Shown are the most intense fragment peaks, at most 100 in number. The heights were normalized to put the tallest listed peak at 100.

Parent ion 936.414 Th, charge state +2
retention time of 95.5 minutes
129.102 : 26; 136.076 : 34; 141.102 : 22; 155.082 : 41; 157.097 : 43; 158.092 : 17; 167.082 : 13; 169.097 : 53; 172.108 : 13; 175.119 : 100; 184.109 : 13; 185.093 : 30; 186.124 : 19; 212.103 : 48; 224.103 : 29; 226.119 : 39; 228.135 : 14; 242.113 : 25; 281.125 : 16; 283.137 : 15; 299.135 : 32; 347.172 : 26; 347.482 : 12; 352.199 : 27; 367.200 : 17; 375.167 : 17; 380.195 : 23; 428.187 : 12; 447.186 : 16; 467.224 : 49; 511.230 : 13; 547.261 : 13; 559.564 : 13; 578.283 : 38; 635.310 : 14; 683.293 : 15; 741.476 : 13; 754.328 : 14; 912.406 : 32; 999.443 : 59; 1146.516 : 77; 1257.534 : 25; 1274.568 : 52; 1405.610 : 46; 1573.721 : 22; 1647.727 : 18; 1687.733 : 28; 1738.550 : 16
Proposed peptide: SPGGPAMQFSGTASEYER
Posterior probability: 99%
Mods: none | Formula: C79H118N22O29S | Monoisotopic mass: 1870.8156 Da | Share of listed intensity explained: 74% | From protein: Uncharacterized protein (CHLRE_16g654800v5, A0A2K3CT47) | Location: 147-164 | Precursor neutral mass: 1870.813 Da
Matched peaks: y(1) at 175.12, y(5) at 683.29, y(6) at 754.33, y(8) at 912.41, y(9) at 999.44, y(10) at 1146.52, y(11) at 1274.57, y(14) at 1573.72, y(16) at 1687.73, b(2) at 185.09, b(3) at 242.11, b(4) at 299.14, b(6) at 467.22, b(15) at 1405.61, y(1)-NH3 at 158.09, y(11)-NH3 at 1257.53, b(2)-H2O at 167.08, b(3)-H2O at 224.10, b(4)-H2O at 281.13, a(2) at 157.10, internal-PA-CO at 141.10, internal-PG at 155.08, internal-PA at 169.10, internal-PGG at 212.10, internal-GPA at 226.12, internal-PGGPA at 380.20, internal-PGGPAM at 511.23, immonium Y at 136.08

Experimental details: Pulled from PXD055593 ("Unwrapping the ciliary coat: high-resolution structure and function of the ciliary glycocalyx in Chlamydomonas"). The sample was sourced from Chlamydomonas reinhardtii. Experimental condition: strain: M32; genotype: wild type; material: isolated cilia. The peptides come from proteins digested with trypsin. Setup: Q Exactive HF, HCD.